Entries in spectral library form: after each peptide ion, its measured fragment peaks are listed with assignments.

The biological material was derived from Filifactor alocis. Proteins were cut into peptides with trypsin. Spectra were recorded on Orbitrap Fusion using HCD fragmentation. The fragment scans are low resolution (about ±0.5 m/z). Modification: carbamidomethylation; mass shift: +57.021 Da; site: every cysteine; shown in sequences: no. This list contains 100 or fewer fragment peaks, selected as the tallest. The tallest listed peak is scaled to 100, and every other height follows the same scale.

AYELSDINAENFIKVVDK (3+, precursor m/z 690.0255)
147.08	12.0 <y1>
183.16	7.2
200.20	7.7
201.07	12.4
203.19	16.9
207.08	100.0 <a2>
215.13	18.9
229.09	10.5
235.11	67.0 <b2>
235.98	8.1
244.98	8.5
262.14	28.3 <y2>
263.02	8.2
269.23	10.6
293.04	7.9
298.09	8.4
361.02	11.7
364.11	25.3 <b3>
385.31	10.3
401.21	9.8
415.06	15.0
444.25	13.8
460.23	16.4 <y4>
474.27	10.9
480.24	7.4 <b9-H2O²⁺>
483.95	8.4
498.18	12.2
510.61	7.5
518.71	8.6
519.92	10.8
525.03	7.3
526.19	10.0
534.01	8.5
540.00	7.9
542.28	7.6
544.57	7.7
572.17	15.3
576.24	10.4
581.72	11.4 <y10²⁺>
588.42	11.5 <y5>
590.30	11.0
591.32	8.9
595.51	8.0
600.32	8.3
616.41	14.7
617.17	11.0
618.90	8.4
624.81	8.0
626.00	10.1
631.38	13.4
638.96	18.0 <y11²⁺>
647.12	7.9
650.25	8.5
661.18	12.1
672.24	13.2
685.63	7.5
695.41	26.0 <y12²⁺>
698.37	7.8
718.16	14.1
725.30	8.0
729.93	9.3
744.01	8.5
753.06	44.7 <y13²⁺>
756.29	17.9
787.50	12.5
789.33	12.3
796.51	42.7 <y14²⁺>
797.32	16.3
799.73	7.4
822.44	8.7
830.40	7.8 <y7-H2O>
835.21	16.7
836.05	15.9
837.31	10.2
838.85	20.4
841.45	9.1
844.86	7.9
847.56	15.9
848.43	13.7
852.84	36.3 <y15²⁺>
853.81	31.6
881.96	8.2
891.38	13.9
899.62	14.6
908.45	24.2
909.40	8.7
911.84	8.0
917.53	41.5 <y16²⁺>
928.81	7.7
962.59	24.0 <y8>
972.99	7.3
1083.40	9.4
1096.40	10.4
1133.67	12.5
1144.98	8.3
1162.54	25.9 <y10>
1193.51	13.5
1276.47	14.5
1277.48	8.2
1313.43	7.5
Chance of being right: 99%

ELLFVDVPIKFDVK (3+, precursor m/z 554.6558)
147.04	16.5 <y1>
170.08	2.8
183.13	5.7
187.10	16.1
197.05	24.6
198.15	3.5
199.24	2.9
201.23	2.3
215.09	76.8 <a2>
216.03	10.0
219.14	27.3
220.19	4.2
225.12	10.7 <b2-H2O>
228.09	7.9 <y2-H2O>
229.10	3.1
233.07	23.4
234.11	8.8
243.06	30.3 <b2>
244.11	3.6
246.12	59.8 <y2>
247.09	23.0
248.24	2.3
261.07	24.5
262.07	6.7
309.18	2.2
310.17	4.8
314.13	3.9
315.22	3.5
318.48	2.3
338.13	27.7 <b3-H2O>
339.12	13.7
340.17	5.3
356.10	5.6 <b3>
357.13	2.2
360.22	2.4
361.37	6.3
362.11	37.8
363.14	4.3
390.26	2.6
391.09	4.4
414.77	3.2
423.84	65.8 <y7²⁺>
424.74	6.6
433.21	10.0
461.17	6.1
473.41	28.2 <y8²⁺>
475.25	9.1 <a4>
476.30	3.3
485.32	5.9
486.25	3.4
490.17	2.7 <y4-H2O>
491.38	3.2
508.17	9.0 <y4>
509.21	3.6 <y4 M+1>
529.23	2.2
531.00	18.0 <y9²⁺>
532.04	8.0
537.18	2.2
546.37	2.5
580.53	54.8 <y10²⁺>
581.29	10.0
582.40	2.1
601.30	26.1
602.22	14.7
603.11	3.3
612.66	2.1
636.33	7.2 <y5>
637.35	5.3
653.99	59.1 <y11²⁺>
654.83	9.8
672.37	2.3
700.40	23.8
701.26	8.8
702.16	2.5
710.56	13.1 <y12²⁺>
711.38	4.0
718.51	2.3
749.64	4.0
787.56	2.1
799.31	4.9
815.31	9.9
816.34	4.0
828.47	5.2 <y7-H2O>
846.39	100.0 <y7>
847.44	50.5 <y7 M+1>
848.49	12.8
914.36	16.4
915.43	8.2
945.55	8.2 <y8>
946.52	8.0
947.59	4.0
1060.49	33.7 <y9>
1061.39	43.3
1062.39	18.7
1063.28	5.8
1159.48	10.0 <y10>
1160.45	12.9
1161.61	4.8
1174.43	5.0
1175.53	5.6
Chance of being right: 99%

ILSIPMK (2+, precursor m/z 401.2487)
144.05	3.4
146.99	24.8 <y1>
148.17	2.5
152.95	3.9
156.97	3.7
158.10	2.6
159.03	2.0
171.10	3.2
172.72	5.1
175.13	2.8
183.02	4.6
185.11	3.5
187.03	3.5
193.33	2.1
197.23	3.4
199.14	35.7 <a2>
201.00	20.6
201.89	2.1
204.14	2.5
207.22	2.2
211.00	2.1
213.08	2.3
215.06	6.0
217.06	2.9
218.13	9.6
225.32	3.1
227.18	5.7 <b2>
228.21	2.6
229.14	21.2
230.05	2.9
233.12	4.9
235.05	4.4
240.13	2.1
241.04	2.4
243.10	3.9
245.42	2.9
252.06	2.1
260.04	5.7
261.13	6.4
265.15	2.1
267.04	2.9
270.61	4.0
278.08	9.2 <y2>
281.24	2.8
289.84	2.2
293.14	4.2
295.01	5.0
296.18	6.5 <b3-H2O>
298.10	2.9
299.57	2.0
305.31	2.7
308.23	4.2
313.31	4.8
314.16	2.9
315.93	4.3
321.21	3.6
326.79	2.7
333.13	2.0
335.98	2.5
336.97	2.8
342.57	5.1
343.28	3.0
353.27	2.7
354.23	2.3
355.00	3.7
355.99	2.7
357.23	7.7
358.85	2.0
364.99	4.3
366.69	2.8
368.95	2.1
373.09	4.4
375.16	100.0 <y3>
376.08	15.9 <y3 M+1>
382.82	6.0
384.20	2.0
391.52	2.4
398.95	2.1
410.38	2.1
417.35	4.0
430.16	3.8
432.34	2.7
458.20	2.3
485.25	2.1
488.32	4.8
502.27	3.2
512.26	2.6
514.13	5.1
553.54	2.1
575.17	13.2 <y5>
576.41	3.4
585.26	2.4
634.12	2.2
642.21	3.8
649.28	4.0
688.37	12.6 <y6>
689.40	4.6 <y6 M+1>
719.35	2.2
731.26	7.7
732.34	4.2
Chance of being right: 99%